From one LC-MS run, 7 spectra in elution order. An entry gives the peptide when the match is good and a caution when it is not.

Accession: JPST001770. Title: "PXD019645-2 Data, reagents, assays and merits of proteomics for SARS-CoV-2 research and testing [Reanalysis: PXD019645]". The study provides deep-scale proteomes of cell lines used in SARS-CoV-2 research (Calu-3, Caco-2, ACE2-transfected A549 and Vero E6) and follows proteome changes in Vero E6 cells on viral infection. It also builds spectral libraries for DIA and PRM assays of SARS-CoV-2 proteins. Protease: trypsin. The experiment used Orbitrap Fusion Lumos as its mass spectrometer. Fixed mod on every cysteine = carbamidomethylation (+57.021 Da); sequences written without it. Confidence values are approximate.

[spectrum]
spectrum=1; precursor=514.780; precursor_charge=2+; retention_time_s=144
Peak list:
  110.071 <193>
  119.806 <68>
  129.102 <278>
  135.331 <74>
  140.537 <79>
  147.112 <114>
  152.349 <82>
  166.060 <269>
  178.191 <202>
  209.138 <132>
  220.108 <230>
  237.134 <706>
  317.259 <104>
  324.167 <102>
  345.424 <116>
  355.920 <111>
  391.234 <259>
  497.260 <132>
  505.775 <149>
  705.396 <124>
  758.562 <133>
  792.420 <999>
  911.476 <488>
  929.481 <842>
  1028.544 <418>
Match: VHSGEKPFK, secure, 99%
Matched intensity: 75% | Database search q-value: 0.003 | Residues the ladder does not order: G4-K6, P7-F8
Fragment matches:
110.07 → imm(H)
129.10 → y1-H2O
147.11 → y1
209.14 → a2
237.13 → b2
324.17 → b3
391.23 → y3
505.78 → prec-H2O++
705.40 → y6
792.42 → y7
911.48 → y8-H2O
929.48 → y8
1028.54 → prec

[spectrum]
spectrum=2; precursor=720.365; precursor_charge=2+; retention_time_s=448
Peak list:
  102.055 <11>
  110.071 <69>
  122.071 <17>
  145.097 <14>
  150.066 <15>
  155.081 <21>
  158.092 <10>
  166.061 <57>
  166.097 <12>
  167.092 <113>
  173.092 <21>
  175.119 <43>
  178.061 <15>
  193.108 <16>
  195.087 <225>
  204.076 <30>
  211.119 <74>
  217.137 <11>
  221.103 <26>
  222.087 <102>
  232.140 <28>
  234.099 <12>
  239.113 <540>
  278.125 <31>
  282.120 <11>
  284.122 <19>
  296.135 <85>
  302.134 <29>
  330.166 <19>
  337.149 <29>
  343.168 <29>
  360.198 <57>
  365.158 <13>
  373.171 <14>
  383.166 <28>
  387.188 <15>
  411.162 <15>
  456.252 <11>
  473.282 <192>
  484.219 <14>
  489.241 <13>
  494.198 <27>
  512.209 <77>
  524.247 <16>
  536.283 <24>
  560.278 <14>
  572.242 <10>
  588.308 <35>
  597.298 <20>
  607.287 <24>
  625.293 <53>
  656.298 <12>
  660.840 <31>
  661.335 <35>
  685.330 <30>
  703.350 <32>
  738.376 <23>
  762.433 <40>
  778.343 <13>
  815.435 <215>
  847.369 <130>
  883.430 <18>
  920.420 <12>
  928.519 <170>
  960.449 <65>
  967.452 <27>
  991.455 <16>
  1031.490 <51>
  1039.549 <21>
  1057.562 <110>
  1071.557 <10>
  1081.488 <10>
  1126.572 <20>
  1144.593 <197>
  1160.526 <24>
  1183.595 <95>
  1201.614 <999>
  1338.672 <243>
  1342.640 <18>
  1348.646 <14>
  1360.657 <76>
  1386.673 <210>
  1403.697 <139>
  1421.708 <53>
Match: THGSEIINDLQGR, secure, 99%
Matched intensity: 73% | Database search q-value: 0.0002 | Residues the ladder does not order: none
Fragment matches:
102.06 → imm(E)
110.07 → imm(H)
158.09 → y1-NH3
167.09 → int HG-CO
175.12 → y1
195.09 → int HG
211.12 → a2
221.10 → b2-H2O
232.14 → y2
239.11 → b2
278.13 → b3-H2O
282.12 → int HGS
296.14 → b3
330.17 → int SEI
343.17 → y3-NH3
360.20 → y3
365.16 → b4-H2O
383.17 → b4
387.19 → int GSEI
411.16 → int HGSE
456.25 → y4-NH3
473.28 → y4
494.20 → b5-H2O
512.21 → b5
588.31 → y5
597.30 → a6
607.29 → b6-H2O
625.29 → b6
660.84 → y12-H2O++
685.33 → y6-NH3
738.38 → b7
815.44 → y7
928.52 → y8
967.45 → b9
1039.55 → y9-H2O
1057.56 → y9
1126.57 → y10-H2O
1144.59 → y10
1183.60 → y11-H2O
1201.61 → y11
1338.67 → y12

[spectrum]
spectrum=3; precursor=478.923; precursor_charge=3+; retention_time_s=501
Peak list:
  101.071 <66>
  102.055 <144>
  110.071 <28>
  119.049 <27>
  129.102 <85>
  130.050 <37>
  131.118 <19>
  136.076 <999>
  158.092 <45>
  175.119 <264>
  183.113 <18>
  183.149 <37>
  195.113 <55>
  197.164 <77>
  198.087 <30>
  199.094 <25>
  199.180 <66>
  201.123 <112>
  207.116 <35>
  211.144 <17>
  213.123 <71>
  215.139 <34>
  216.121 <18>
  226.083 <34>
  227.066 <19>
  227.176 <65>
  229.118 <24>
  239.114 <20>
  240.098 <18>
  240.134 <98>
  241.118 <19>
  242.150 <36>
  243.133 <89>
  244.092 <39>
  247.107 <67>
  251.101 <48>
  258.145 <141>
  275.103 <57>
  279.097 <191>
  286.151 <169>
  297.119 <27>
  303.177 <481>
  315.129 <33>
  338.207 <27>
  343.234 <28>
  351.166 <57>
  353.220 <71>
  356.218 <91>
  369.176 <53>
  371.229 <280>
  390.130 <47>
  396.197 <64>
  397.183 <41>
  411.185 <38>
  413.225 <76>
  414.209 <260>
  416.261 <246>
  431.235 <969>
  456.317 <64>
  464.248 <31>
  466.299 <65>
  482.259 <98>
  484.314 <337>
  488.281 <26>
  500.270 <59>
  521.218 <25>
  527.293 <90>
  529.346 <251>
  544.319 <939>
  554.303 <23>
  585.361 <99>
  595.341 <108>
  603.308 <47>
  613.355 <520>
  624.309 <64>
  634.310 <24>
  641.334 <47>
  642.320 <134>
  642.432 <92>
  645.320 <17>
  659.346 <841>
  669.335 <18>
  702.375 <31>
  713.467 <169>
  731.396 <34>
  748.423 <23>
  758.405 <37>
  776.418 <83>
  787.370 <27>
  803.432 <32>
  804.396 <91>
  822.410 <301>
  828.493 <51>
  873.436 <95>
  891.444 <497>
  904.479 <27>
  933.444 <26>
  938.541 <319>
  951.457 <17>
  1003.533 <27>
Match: KELLEYDLQQR, secure, 99%
Matched intensity: 76% | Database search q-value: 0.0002 | Residues the ladder does not order: K1-E2
Fragment matches:
101.07 → imm(Q)
102.06 → imm(E)
136.08 → imm(Y)
158.09 → y1-NH3
175.12 → y1
199.18 → int LL-CO
201.12 → int DL-CO
215.14 → int EL-CO
216.12 → y3++
227.18 → int LL
229.12 → int DL
240.13 → b2-H2O
241.12 → b2-NH3
242.15 → int LQ
243.13 → int EL
251.10 → int YD-CO
258.15 → b2
279.10 → int YD
286.15 → y2-NH3
303.18 → y2
338.21 → int ELL-H2O
343.23 → a3
353.22 → b3-H2O
356.22 → int ELL
371.23 → b3
413.23 → y3-H2O
414.21 → y3-NH3
431.24 → y3
456.32 → a4
466.30 → b4-H2O
484.31 → b4
527.29 → y4-NH3
544.32 → y4
585.36 → a5
595.34 → b5-H2O
613.36 → b5
641.33 → y5-H2O
642.32 → y5-NH3
645.32 → y10-NH3++
659.35 → y5
748.42 → a6
758.41 → b6-H2O
776.42 → b6
804.40 → y6-H2O
822.41 → y6
873.44 → b7-H2O
891.44 → b7
933.44 → y7-H2O
951.46 → y7
Likely co-fragmented peptide: QDALILQR, 2+, precursor 478.78. Ions: b2 244.09, b3 315.13, y3 416.26, y4 529.35, y5 642.43, y6 713.47, y7 828.49

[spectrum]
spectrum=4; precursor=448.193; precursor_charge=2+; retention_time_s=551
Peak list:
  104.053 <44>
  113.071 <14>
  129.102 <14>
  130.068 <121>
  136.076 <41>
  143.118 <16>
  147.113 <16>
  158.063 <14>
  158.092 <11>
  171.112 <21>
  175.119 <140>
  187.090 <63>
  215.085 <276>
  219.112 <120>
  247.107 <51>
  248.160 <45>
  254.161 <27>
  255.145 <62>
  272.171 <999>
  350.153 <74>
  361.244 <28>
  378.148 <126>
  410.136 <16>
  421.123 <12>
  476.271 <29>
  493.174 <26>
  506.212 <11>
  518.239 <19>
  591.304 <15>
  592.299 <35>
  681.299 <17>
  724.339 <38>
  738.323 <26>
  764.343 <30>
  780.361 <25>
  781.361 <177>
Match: unassigned

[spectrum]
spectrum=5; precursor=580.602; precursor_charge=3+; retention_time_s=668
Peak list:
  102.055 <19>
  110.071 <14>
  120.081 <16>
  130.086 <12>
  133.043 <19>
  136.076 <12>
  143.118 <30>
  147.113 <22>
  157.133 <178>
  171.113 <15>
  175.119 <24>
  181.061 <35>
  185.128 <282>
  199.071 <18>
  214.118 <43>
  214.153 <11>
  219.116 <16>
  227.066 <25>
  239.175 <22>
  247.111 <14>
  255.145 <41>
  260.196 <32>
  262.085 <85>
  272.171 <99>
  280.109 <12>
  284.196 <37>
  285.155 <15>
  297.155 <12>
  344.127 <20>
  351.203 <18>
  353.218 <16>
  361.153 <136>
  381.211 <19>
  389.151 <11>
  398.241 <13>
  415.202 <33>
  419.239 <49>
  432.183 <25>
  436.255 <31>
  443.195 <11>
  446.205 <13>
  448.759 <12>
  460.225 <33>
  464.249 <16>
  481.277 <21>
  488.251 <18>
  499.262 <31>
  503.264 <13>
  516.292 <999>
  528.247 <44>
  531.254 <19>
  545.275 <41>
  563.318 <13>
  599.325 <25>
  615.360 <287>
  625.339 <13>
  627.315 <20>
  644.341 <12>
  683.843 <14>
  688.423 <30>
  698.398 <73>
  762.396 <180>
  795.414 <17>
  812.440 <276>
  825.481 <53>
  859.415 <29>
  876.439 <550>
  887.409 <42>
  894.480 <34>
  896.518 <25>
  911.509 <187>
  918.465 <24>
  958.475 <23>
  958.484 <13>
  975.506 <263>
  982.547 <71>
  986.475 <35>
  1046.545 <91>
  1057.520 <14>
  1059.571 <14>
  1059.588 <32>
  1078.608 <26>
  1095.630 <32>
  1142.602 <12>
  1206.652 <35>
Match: EDECFYAHSLVELK, probable, 90%
Matched intensity: 7% | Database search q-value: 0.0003 | Residues the ladder does not order: E1-E3, S9-E12
Fragment matches:
102.06 → a1
110.07 → imm(H)
120.08 → imm(F)
130.09 → y1-NH3
133.04 → imm(C(cam))
136.08 → imm(Y)
147.11 → y1
227.07 → b2-H2O
260.20 → y2
448.76 → y8++
683.84 → y11++
688.42 → y6
825.48 → y7
896.52 → y8
1059.59 → y9
1206.65 → y10

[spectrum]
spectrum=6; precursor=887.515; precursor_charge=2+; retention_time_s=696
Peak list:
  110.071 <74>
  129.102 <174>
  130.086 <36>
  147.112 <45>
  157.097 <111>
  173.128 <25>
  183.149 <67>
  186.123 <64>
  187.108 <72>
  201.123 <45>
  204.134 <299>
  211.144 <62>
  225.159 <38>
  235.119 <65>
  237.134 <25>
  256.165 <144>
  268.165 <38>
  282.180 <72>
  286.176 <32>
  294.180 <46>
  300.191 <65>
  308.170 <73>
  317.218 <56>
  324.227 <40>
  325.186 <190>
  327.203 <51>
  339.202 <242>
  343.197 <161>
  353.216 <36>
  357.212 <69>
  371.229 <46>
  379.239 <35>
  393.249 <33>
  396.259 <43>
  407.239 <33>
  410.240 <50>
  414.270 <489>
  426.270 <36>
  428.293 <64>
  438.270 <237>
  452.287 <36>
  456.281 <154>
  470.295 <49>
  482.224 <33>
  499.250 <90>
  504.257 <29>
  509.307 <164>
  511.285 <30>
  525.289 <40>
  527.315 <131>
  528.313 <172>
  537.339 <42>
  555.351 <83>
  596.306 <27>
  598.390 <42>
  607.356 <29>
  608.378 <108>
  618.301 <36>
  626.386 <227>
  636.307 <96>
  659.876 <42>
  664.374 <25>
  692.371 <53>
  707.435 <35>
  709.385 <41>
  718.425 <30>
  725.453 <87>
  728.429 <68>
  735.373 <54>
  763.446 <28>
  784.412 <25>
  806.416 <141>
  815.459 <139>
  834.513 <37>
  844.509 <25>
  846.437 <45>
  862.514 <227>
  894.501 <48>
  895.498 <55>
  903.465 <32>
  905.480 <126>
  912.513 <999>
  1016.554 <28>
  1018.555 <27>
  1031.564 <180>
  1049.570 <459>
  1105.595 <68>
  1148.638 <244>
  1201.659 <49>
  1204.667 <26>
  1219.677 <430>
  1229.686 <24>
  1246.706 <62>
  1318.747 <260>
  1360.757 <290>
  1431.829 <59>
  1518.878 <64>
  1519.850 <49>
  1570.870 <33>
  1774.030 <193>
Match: GVVSLVAVHPSTVNPLGK, secure, 99%
Matched intensity: 76% | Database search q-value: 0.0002 | Residues the ladder does not order: G1-V2, T12-V13
Fragment matches:
110.07 → imm(H)
129.10 → a2
130.09 → y1-NH3
147.11 → y1
157.10 → b2
173.13 → int SL-CO
183.15 → int PL-CO
186.12 → y2-H2O
187.11 → y2-NH3
201.12 → int SL
204.13 → y2
211.14 → int PL
235.12 → int HP
237.13 → int VH
256.17 → b3
268.17 → int PLG
286.18 → int VVS
300.19 → y3-NH3
308.17 → int AVH
317.22 → y3
325.19 → b4-H2O
343.20 → b4
371.23 → int SLVA
396.26 → y4-H2O
407.24 → int VAVH
414.27 → y4
438.27 → b5-H2O
456.28 → b5
499.25 → int PSTVN
511.29 → y5-NH3
525.29 → y10++
528.31 → y5
537.34 → b6-H2O
555.35 → b6
596.31 → int PSTVNP
598.39 → a7
608.38 → b7-H2O
626.39 → b7
659.88 → y13++
725.45 → b8
728.43 → y7
815.46 → y8
834.51 → a9
844.51 → b9-H2O
862.51 → b9
894.50 → y9-H2O
912.51 → y9
1031.56 → y10-H2O
1049.57 → y10
1148.64 → y11
1201.66 → y12-H2O
1219.68 → y12
1246.71 → b13
1318.75 → y13
1360.76 → b14
1431.83 → y14
1774.03 → prec

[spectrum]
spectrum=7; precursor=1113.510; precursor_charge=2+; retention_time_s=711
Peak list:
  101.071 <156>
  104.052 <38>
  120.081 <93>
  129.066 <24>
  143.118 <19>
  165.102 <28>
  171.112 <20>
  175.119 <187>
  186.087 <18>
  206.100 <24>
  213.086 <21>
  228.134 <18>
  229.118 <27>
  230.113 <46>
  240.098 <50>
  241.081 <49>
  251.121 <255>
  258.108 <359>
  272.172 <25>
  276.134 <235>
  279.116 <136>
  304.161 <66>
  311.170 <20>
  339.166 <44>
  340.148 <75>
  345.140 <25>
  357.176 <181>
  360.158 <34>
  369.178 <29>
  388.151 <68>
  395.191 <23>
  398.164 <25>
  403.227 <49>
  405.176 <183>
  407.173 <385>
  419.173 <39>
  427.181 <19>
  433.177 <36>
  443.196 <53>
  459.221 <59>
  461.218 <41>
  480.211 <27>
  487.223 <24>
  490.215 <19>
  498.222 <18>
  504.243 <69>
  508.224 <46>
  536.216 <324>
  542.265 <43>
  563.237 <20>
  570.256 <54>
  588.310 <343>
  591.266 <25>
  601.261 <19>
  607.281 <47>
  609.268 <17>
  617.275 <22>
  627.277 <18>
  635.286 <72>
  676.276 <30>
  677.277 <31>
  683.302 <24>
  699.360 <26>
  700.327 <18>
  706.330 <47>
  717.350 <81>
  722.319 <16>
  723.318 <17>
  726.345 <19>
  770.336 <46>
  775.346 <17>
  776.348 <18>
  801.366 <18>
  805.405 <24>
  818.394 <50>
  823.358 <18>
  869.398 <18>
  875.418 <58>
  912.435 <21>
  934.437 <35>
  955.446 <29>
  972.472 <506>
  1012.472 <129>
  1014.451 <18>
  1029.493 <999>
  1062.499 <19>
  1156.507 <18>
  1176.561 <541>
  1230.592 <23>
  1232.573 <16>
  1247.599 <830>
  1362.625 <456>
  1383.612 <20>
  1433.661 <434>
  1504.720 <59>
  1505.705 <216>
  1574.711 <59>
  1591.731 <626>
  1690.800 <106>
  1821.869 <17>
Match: MFQEVSAADAFGPGTEGQVER, secure, 99%
Matched intensity: 82% | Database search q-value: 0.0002 | Residues the ladder does not order: M1-F2, G17-Q18
Fragment matches:
101.07 → imm(Q)
104.05 → imm(M)
120.08 → imm(F)
175.12 → y1
186.09 → int GQ
228.13 → int QV
229.12 → int EV
230.11 → int SAA
240.10 → int QE-H2O
251.12 → a2
258.11 → int QE
276.13 → int FQ
279.12 → b2
304.16 → y2
339.17 → int QEV-H2O
345.14 → int SAAD
357.18 → int QEV
403.23 → y3
405.18 → int FQE
407.17 → b3
504.24 → int FQEV
508.22 → a4
536.22 → b4
588.31 → y5
617.28 → b5-H2O
635.29 → b5
700.33 → y6-NH3
717.35 → y6
722.32 → b6
775.35 → b7-H2O
801.37 → y7-NH3
818.39 → y7
875.42 → y8
955.45 → y9-NH3
972.47 → y9
1012.47 → y10-NH3
1029.49 → y10
1176.56 → y11
1247.60 → y12
1362.63 → y13
1433.66 → y14
1574.71 → y16-NH3
1591.73 → y16
1690.80 → y17